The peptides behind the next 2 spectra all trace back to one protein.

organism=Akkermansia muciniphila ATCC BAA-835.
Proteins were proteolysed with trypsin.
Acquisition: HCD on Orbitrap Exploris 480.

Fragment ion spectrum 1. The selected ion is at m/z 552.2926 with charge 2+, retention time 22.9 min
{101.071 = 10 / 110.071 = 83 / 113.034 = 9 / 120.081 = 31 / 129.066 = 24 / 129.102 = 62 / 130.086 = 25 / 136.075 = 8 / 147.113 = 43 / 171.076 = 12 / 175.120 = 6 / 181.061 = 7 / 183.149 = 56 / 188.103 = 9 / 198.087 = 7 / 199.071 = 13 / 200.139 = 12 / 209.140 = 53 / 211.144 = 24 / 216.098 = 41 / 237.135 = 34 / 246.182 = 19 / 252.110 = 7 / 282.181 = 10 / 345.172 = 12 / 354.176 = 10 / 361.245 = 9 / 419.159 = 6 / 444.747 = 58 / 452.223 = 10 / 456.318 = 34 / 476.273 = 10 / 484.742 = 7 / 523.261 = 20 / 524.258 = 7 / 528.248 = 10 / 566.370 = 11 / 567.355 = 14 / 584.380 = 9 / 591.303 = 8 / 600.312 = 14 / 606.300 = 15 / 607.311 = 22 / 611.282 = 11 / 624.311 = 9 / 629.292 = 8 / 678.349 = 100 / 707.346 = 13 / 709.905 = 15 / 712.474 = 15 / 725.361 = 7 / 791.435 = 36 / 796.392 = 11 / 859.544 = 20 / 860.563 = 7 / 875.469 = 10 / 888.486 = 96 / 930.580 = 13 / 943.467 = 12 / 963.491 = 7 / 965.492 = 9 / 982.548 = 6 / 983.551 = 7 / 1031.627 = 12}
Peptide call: TNPIAMDTIK
Probability: 99%
Explained peaks:
mz,ion
129.102,y1-H2O
130.086,y1-NH3
147.113,y1
188.103,a2
198.087,b2-H2O
199.071,b2-NH3
216.098,b2
282.181,PIA internal
361.245,y3
419.159,AMDT internal
444.747,y8^2+
476.273,y4
528.248,PIAMD internal
607.311,y5
611.282,b6-NH3
678.349,y6
791.435,y7
888.486,y8

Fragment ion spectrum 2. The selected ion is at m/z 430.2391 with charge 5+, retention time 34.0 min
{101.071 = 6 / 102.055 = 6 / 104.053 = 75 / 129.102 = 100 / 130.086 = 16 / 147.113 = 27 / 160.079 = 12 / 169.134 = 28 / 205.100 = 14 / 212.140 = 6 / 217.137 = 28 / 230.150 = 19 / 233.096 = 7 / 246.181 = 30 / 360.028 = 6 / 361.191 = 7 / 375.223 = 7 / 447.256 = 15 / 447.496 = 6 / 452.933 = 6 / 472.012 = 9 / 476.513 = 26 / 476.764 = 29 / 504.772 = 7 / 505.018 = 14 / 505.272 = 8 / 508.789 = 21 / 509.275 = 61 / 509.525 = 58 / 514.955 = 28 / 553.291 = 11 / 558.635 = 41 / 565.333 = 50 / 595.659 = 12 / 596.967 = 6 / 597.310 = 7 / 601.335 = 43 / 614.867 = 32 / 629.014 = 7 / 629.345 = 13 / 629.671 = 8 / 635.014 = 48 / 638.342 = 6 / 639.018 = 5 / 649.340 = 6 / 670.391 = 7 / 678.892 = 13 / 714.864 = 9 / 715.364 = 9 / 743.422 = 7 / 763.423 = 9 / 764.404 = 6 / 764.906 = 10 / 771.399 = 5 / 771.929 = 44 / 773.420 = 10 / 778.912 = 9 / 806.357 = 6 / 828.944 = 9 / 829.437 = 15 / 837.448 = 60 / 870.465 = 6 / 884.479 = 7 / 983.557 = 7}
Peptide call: IMTKMGEQVLKRLEDEVK
Probability: 99%
Explained peaks:
mz,ion
101.071,imm. Q
102.055,imm. E
104.053,imm. M
129.102,y1-H2O
130.086,y1-NH3
147.113,y1
205.100,MT-CO internal
212.140,TK-H2O internal
217.137,a2
230.150,TK internal
233.096,MT internal
246.181,y2
361.191,MTK internal
375.223,y3
452.933,y11^3+
508.789,y8^2+
514.955,y13^3+
558.635,y14^3+
565.333,y9^2+
601.335,y15^3+
614.867,y10^2+
635.014,y16^3+
678.892,y11^2+
743.422,y12^2+
771.929,y13^2+
837.448,y14^2+
870.465,y7-H2O

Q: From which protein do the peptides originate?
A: Phosphoenolpyruvate carboxykinase [GTP] (pckG, B2URF0).

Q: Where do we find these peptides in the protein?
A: IMTKMGEQVLKRLEDEVK (147-164), TNPIAMDTIK (333-342).

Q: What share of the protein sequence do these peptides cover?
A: The peptides cover 28 of the 608 residues, i.e. 5%.